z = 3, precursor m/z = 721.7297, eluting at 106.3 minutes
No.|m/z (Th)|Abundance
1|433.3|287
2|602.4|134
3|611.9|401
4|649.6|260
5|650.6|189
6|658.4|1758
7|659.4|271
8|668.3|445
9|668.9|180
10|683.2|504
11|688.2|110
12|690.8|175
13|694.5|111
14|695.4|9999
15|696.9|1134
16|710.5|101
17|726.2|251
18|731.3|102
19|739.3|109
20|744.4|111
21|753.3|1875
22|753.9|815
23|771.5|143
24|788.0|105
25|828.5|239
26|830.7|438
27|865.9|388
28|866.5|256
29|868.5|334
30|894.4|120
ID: [+229.1629]-KDC[+57.0215]EVVMMIGLPGAGK[+229.1629] (confidence 55%); alternatively K[+229.1629]DC[+57.0215]EVVMMIGLPGAGK[+229.1629] (confidence 40%)
Same sequence; the site is what is uncertain.
Source protein: Heterogeneous nuclear ribonucleoprotein U (HNRNPU, Q00839) | Species: Homo sapiens | Measured neutral mass: 2162.167 Da
Peak identities, taking the likeliest candidate:
- 433.3: y2
- 611.9: b8^2+
- 658.4: y5
- 659.4: y5 iso1
- 668.3: b9^2+
- 696.9: b10^2+
- 753.3: b11^2+
- 828.5: y7
- 830.7: b13^2+
- 865.9: b14^2+

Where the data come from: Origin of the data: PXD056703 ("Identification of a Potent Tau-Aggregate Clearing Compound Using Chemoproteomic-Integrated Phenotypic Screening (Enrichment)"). Sample: Homo sapiens. Recorded for this sample: strain: SH-SY5Y; material: cell lysate; extract: streptavidin enrichment of probe-labelled proteins. Peptides were produced with trypsin as the protease. Acquisition: CID on Orbitrap Fusion Lumos. MS2 resolution: low (0.5 m/z tolerance).